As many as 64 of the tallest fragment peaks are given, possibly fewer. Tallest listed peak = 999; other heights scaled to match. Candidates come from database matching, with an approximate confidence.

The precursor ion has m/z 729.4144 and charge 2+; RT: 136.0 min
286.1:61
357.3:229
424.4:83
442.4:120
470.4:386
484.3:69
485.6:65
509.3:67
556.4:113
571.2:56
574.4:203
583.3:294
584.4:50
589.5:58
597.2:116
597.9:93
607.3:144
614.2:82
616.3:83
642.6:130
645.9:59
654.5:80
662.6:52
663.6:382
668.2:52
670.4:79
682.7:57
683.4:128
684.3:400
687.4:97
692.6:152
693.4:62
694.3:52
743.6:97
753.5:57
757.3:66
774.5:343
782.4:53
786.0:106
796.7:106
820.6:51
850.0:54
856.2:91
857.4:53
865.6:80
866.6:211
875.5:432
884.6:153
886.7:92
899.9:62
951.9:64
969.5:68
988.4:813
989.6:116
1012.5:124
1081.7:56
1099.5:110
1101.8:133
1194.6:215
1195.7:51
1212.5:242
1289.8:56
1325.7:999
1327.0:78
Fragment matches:
ion	m/z
y5+	574.4
y6+	687.4
y7+	774.5
y8+	875.5
y9+	988.4
y10+	1101.8
b3+	286.1
b4+	357.3
b5+	470.4
b6+	583.3
b7+	684.3
b9+	884.6
b10+	1012.5
b11+	1099.5
b12+	1212.5
b13+	1325.7
y5-H2O+	556.4
y6-NH3+	670.4
y7-NH3+	757.3
b8-H2O+	753.5
b9-H2O+	866.6
b11-H2O+	1081.7
b12-H2O+	1194.6
a5+	442.4
b6+ isotope	584.4
y9+ isotope	989.6
Proposed sequence: DVAAILTSIQSLLN
Certainty: 99%
Modified residues: none | Calculated mass: 1456.8137 Da | Intensity explained: 65% | Backbone bonds with an ion: 11 of 13 | From protein: Ubiquitin-conjugating enzyme E2 2 (rhp6, P23566) | Residues: 101-114 | Measured neutral mass: 1456.814 Da

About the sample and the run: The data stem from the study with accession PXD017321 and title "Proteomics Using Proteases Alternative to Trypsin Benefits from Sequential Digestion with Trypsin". Material from Schizosaccharomyces pombe OY26 was analysed. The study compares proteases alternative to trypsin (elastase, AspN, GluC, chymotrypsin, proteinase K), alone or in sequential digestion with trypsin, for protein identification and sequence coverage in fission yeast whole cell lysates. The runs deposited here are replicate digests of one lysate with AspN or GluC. Experimental condition: strain: oy26; material: whole cell lysate; extract: in-gel digest with AspN. Cleavage enzyme: Asp-N. Acquisition details: instrument LTQ Orbitrap Elite, fragmentation CID. Fragment m/z values are accurate only to about 0.5.